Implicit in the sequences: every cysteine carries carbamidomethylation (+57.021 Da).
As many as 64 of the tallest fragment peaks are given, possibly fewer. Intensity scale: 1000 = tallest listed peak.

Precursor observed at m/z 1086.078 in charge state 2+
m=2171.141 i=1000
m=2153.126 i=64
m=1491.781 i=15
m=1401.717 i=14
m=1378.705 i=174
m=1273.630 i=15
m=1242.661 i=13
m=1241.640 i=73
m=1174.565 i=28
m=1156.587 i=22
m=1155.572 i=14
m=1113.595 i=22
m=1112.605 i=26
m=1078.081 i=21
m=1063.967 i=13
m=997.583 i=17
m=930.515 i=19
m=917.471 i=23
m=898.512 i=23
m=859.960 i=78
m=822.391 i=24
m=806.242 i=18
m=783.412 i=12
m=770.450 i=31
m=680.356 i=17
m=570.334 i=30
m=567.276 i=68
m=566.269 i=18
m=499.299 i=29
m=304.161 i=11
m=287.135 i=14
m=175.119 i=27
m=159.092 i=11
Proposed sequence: (pyro)-QLLDGGLLHEDVQTVAGPGLR, near certain
Chemical formula: C95H155N27O31; Calculated monoisotopic mass: 2170.1382 Da; Matched intensity: 86%; Bonds covered: 13 of 20; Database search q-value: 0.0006; Protein match: Phosphogluconate dehydratase (edd, P31961); Neutral mass: 2170.141 Da; Order taken from the database: Q1-L3, T14-V15, G17-L20
Peak identities: precursor = 2171.141, y13 = 1378.705, y17(2+) = 859.960, y12 = 1241.640, b6 = 567.276, y8 = 770.450, y6 = 570.334, y5 = 499.299, b11 = 1174.565, y1 = 175.119, y11 = 1112.605, y9 = 898.512, y18(2+) = 917.471, b9 = 930.515, b7 = 680.356, y10 = 997.583, y14 = 1491.781, b12 = 1273.630, b13 = 1401.717

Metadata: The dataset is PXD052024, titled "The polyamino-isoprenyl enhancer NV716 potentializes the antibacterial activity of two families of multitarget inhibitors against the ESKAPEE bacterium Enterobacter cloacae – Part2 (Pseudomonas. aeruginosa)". Source organism: Pseudomonas aeruginosa BWHPSA046. Sample details: strain: PAO1; material: total cell lysate; extract: streptavidin enrichment of desthiobiotin-clicked proteins. Enzymatic digestion was performed using trypsin. Data were collected on Q Exactive Plus. Multiply charged fragments may be listed at their singly charged m/z, since the data were charge-deconvoluted.